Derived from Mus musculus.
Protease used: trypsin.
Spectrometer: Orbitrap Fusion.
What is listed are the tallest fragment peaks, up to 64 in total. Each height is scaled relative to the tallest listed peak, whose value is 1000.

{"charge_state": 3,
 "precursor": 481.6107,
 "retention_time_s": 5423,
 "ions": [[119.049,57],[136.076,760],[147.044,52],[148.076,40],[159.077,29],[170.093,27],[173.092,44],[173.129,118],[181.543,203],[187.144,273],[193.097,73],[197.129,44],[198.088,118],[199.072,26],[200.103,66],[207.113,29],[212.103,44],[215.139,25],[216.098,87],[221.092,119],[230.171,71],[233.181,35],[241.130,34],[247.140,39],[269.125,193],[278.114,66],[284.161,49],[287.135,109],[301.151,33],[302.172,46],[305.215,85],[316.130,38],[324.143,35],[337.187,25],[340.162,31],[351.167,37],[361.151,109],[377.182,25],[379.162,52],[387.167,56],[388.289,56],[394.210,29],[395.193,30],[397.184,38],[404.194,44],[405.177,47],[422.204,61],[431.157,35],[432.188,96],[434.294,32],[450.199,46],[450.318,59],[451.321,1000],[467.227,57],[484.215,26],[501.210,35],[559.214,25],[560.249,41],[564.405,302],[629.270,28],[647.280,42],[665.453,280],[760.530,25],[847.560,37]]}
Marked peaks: [(451.321, "y1"), (564.405, "y2"), (665.453, "y3"), (221.092, "b2"), (278.114, "b3"), (379.162, "b4"), (450.199, "b5"), (434.294, "y1-17"), (760.530, "y4-18"), (847.560, "y5-18"), (361.151, "b4-18"), (432.188, "b5-18"), (560.249, "b6-18"), (647.280, "b7-18"), (193.097, "a2"), (351.167, "a4"), (422.204, "a5"), (159.077, "GT internal"), (173.092, "TA internal"), (187.144, "LT-28 internal"), (197.129, "LT-18 internal"), (198.088, "QS-18 internal"), (200.103, "AQ internal"), (215.139, "LT internal"), (216.098, "QS internal"), (269.125, "AQS-18 internal"), (284.161, "SLT-18 internal"), (287.135, "AQS internal"), (301.151, "TAQ internal"), (302.172, "SLT internal"), (136.076, "immonium Y"), (305.215, "intact tag")]
Matches:
#1 YGGTAQSLTLK(+304.21) - almost certain
Theoretical neutral mass: 1441.8101 Da | Precursor mass error: +0.1 ppm | Backbone bonds with an ion: 7 of 10 | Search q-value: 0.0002 | From protein: AP-2 complex subunit alpha-1 (Ap2a1, P17426) | Position in protein: 846-856 | Organism: Mus musculus | Neutral mass: 1441.810 Da